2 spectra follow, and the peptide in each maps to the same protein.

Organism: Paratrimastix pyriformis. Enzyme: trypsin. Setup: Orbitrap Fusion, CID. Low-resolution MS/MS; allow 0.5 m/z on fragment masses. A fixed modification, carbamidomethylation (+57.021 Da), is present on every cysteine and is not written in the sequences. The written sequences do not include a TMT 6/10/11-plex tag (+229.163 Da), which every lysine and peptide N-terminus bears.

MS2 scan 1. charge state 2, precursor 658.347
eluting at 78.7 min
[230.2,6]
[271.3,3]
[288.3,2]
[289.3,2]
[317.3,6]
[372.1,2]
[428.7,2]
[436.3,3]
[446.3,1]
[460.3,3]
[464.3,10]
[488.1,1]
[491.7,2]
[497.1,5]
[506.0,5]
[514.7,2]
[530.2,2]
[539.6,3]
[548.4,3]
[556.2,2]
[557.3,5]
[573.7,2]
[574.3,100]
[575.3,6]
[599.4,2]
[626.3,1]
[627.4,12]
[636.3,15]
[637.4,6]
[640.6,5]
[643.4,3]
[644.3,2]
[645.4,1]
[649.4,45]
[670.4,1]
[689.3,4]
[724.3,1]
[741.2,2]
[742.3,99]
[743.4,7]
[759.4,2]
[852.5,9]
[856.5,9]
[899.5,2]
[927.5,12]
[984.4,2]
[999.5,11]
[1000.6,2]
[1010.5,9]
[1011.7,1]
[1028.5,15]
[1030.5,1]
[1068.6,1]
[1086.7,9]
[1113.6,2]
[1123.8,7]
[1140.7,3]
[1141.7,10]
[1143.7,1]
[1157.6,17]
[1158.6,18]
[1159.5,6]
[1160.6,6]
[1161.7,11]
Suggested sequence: SFYDNATLR
Reliability: almost certain
Next best: none
Peak assignments: 271.3: y2-NH3 | 288.3: y2 | 289.3: a1 | 317.3: b1 | 436.3: a2 | 460.3: y4 | 464.3: b2 | 574.3: y5 | 575.3: y5 isotope | 627.4: b3 | 649.4: precursor-H2O 2+ | 689.3: y6 | 742.3: b4 | 743.4: b4 isotope | 852.5: y7 | 856.5: b5 | 927.5: b6 | 999.5: y8 | 1000.6: y8 isotope | 1010.5: b7-H2O | 1011.7: b7-H2O isotope | 1028.5: b7 | 1123.8: b8-H2O | 1141.7: b8

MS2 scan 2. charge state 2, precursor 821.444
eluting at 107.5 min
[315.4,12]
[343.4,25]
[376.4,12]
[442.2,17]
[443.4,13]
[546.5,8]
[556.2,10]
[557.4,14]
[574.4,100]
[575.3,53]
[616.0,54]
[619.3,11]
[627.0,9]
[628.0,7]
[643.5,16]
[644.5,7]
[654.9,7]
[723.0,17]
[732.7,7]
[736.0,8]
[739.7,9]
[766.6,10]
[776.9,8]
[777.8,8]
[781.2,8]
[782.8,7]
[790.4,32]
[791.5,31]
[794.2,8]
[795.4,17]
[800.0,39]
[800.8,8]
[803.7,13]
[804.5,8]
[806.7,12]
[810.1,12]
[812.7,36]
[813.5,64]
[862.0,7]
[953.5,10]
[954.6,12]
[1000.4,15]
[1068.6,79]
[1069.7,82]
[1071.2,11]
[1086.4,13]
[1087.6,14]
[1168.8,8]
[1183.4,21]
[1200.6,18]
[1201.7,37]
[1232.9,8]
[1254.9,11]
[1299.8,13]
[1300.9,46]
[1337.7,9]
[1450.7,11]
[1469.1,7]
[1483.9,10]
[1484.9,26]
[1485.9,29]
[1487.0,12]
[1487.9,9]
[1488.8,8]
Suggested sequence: LVNSFYDNATLR
Reliability: almost certain
Next best: none
Peak assignments: 315.4: a1 | 343.4: b1 | 442.2: b2 or y4-H2O | 556.2: b3 or y5-H2O | 557.4: y5-NH3 | 574.4: y5 | 643.5: b4 | 644.5: b4 isotope | 790.4: b5 | 812.7: precursor-H2O 2+ | 953.5: b6 | 1068.6: b7 | 1086.4: y9 | 1200.6: y10 | 1299.8: y11 | 1337.7: b10-NH3 | 1450.7: b11-NH3

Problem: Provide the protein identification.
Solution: Maspardin (PAPYR_4260, A0ABQ8UPT6).

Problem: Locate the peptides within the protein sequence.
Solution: LVNSFYDNATLR (139-150), SFYDNATLR (142-150).

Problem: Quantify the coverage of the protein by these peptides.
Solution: Together they cover 12 out of 386 residues (3%).